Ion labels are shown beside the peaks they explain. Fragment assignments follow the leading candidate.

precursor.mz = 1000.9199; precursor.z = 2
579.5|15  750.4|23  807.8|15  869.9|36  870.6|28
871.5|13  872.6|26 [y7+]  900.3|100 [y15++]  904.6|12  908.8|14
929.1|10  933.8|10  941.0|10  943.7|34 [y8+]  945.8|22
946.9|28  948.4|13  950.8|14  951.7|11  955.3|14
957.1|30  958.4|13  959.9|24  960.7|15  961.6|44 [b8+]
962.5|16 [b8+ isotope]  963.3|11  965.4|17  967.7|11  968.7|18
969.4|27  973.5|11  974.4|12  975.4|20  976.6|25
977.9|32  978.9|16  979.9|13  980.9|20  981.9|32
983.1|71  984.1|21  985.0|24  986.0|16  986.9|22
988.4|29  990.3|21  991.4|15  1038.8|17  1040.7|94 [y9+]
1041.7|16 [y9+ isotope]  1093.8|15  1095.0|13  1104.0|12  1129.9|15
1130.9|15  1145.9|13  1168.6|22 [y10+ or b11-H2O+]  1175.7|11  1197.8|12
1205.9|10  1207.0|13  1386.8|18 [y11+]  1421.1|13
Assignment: DSPSDIW[Dioxidation]QPAGYNTDM[Oxidation]R [90%]
Elemental formula: C83H121N23O33S
Error: +1.7 ppm
Share of listed intensity explained: 27%
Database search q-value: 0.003
Organism: Selaginella moellendorffii
Neutral mass: 1999.825 Da
Order taken from the database: D1-S2, P3-I6, W7-Q8, G11-R17

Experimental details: Material from Selaginella moellendorffii was analysed. The sample: run type: fraction series; material: green tissue; extract: native protein extract, size exclusion chromatography; fraction: SEC fraction 23. Protease: trypsin. What were the spectra measured on? Orbitrap Fusion Lumos. The fragment scans are low resolution (about ±0.5 m/z).